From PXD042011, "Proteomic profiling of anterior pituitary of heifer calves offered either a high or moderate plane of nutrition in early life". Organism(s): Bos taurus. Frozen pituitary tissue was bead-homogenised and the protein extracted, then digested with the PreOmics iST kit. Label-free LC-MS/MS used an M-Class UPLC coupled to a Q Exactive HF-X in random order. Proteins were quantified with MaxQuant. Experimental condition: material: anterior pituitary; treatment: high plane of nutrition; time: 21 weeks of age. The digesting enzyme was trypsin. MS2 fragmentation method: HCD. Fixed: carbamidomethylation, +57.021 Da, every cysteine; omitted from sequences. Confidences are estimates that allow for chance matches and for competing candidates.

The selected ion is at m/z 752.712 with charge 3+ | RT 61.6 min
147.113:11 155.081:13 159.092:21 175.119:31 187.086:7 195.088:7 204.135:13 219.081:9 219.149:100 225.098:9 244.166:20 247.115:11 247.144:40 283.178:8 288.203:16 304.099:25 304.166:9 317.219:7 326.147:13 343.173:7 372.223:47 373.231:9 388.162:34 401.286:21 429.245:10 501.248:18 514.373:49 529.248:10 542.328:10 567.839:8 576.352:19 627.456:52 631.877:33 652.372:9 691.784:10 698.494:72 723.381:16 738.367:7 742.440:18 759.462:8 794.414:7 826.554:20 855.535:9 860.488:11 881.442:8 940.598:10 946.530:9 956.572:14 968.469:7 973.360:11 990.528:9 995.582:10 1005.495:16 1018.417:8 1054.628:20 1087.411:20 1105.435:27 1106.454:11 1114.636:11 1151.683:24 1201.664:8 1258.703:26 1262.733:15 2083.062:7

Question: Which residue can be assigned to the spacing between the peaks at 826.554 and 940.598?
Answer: Gap of 114.044 observed, consistent with residue mass 114.043 for asparagine (N).

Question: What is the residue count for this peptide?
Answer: It has 21 residues.

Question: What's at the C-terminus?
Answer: Arginine, i.e. R.

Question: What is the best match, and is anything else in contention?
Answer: VFDNTCHSGSPGGNQALLLLR
Confidence in the match: 99%

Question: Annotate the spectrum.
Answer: 155.08 is internal PG; 175.12 is y1; 219.15 is a2; 225.10 is internal HS; 247.14 is b2; 288.20 is y2; 326.15 is internal PGGN; 401.29 is y3; 514.37 is y4; 567.84 is y11-NH3^2; 576.35 is y11^2; 627.46 is y5; 698.49 is y6; 826.55 is y7; 940.60 is y8; 1005.50 is y19^2; 1018.42 is b9; 1054.63 is y10; 1087.41 is b10-H2O; 1105.44 is b10; 1151.68 is y11